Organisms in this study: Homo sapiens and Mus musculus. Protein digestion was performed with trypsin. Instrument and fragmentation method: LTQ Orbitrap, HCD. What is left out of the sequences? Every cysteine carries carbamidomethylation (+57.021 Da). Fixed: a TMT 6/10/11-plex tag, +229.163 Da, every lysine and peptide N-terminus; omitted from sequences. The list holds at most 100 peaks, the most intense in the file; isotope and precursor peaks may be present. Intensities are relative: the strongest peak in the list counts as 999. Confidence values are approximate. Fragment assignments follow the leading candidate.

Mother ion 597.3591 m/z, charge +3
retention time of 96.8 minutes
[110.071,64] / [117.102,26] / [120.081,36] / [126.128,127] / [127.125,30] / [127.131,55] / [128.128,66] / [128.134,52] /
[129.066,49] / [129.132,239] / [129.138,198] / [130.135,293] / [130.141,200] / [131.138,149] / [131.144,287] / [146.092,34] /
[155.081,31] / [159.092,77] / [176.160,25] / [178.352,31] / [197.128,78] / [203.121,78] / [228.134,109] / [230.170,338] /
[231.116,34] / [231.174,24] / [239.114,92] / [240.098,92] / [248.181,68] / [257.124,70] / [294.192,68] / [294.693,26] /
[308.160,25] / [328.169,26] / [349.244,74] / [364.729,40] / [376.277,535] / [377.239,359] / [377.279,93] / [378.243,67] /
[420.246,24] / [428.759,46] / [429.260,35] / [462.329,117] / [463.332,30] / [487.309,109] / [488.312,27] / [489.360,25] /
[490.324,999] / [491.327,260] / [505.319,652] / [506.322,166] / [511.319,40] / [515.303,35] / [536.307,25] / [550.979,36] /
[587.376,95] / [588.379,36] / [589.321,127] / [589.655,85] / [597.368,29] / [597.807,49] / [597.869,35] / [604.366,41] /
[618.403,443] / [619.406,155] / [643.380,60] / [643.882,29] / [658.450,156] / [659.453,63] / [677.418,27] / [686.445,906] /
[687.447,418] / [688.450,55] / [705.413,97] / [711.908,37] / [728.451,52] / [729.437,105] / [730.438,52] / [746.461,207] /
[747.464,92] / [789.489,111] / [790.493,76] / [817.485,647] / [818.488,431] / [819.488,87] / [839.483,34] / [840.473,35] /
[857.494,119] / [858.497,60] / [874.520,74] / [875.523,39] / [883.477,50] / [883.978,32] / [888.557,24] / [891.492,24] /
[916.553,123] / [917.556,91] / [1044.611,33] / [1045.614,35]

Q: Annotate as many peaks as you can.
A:
376.28 y1
505.32 y2
618.40 y3
746.46 y4
874.52 y5
377.24 b1
490.32 b2
587.38 b3
686.45 b4
817.49 b5
916.55 b6
1044.61 b7
487.31 y2-H2O
728.45 y4-H2O
729.44 y4-NH3
364.73 y4-H2O²⁺
857.49 y5-NH3
428.76 y5-H2O²⁺
349.24 a1
462.33 a2
658.45 a4
789.49 a5
888.56 a6
197.13 int. PV
203.12 int. VM-CO
228.13 int. VQ
231.12 int. VM
257.12 int. QQ
328.17 int. PVM
120.08 immonium F
230.17 whole tag
126.13 tag reporter
127.13 tag reporter
127.13 tag reporter
128.13 tag reporter
128.13 tag reporter
129.13 tag reporter
129.14 tag reporter
130.14 tag reporter
130.14 tag reporter
131.14 tag reporter
131.14 tag reporter
231.17 whole tag 13C
377.28 y1 13C
378.24 b1 13C
429.26 y5-H2O²⁺ 13C
463.33 a2 13C
488.31 y2-H2O 13C
491.33 b2 13C
506.32 y2 13C
588.38 b3 13C
619.41 y3 13C
659.45 a4 13C
687.45 b4 13C
688.45 b4 13C2
730.44 y4-NH3 13C
747.46 y4 13C
790.49 a5 13C
818.49 b5 13C
819.49 b5 13C2
858.50 y5-NH3 13C
875.52 y5 13C
917.56 b6 13C
1045.61 b7 13C

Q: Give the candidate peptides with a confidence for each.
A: FIPVMVQQLEK (confidence 99%)

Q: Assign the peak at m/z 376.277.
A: The ion observed at m/z 376.277 is y1. It represents the last residue (K), charge 1+.

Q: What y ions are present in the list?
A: y1, y2, y3, y4 and y5.

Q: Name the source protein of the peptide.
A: Thioredoxin reductase 3 (TXNRD3, Q86VQ6, Homo sapiens), residues 395 to 405.